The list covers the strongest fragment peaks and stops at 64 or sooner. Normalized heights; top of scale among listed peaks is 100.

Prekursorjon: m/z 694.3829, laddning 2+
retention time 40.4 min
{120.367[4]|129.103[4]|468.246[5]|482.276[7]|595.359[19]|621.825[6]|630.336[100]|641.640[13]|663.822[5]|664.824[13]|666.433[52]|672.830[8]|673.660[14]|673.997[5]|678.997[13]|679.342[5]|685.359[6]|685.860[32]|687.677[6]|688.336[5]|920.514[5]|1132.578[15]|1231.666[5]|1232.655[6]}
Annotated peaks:
- y4, 468.25
- y10, 1132.58
- y11 +V, 1231.67
- b4, 482.28
- b5 +L, 595.36
- b8 +VPE, 920.51
- y1-H2O, 129.10
- precursor-NH3 2+, 685.86
Sequence: RVPELVPEEVAK plus a sodium ion in place of a proton (+21.982 Da), site not determined - 40%

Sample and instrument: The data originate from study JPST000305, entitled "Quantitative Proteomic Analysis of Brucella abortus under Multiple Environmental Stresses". The sample comes from Brucella abortus. Proteolysis: trypsin. The instrument was Q Exactive.